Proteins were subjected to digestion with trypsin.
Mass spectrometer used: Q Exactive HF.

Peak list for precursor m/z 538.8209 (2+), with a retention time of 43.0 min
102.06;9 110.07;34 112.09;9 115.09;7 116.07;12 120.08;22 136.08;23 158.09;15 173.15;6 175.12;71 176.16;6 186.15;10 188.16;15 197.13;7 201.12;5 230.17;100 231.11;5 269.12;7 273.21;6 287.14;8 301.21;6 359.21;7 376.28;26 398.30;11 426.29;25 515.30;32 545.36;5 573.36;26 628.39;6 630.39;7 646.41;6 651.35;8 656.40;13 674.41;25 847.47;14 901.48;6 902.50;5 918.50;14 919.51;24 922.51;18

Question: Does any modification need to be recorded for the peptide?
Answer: Yes, list a TMT 6/10/11-plex tag on the N-terminus.

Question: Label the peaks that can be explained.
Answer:
y1 +R: 175.12
y5: 651.35
b2 +(tmt)-PV: 426.29
b3 +F: 573.36
b4 +T: 674.41
y1-NH3: 158.09
y2-NH3: 287.14
b4-H2O: 656.40
a2: 398.30
a3: 545.36
a4: 646.41
imm. E: 102.06
imm. R-NH3: 112.09
imm. F: 120.08
tag ion: 230.17

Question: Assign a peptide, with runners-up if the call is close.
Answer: (tmt)-PVFTVER [fairly high]

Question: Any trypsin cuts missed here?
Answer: No missed sites.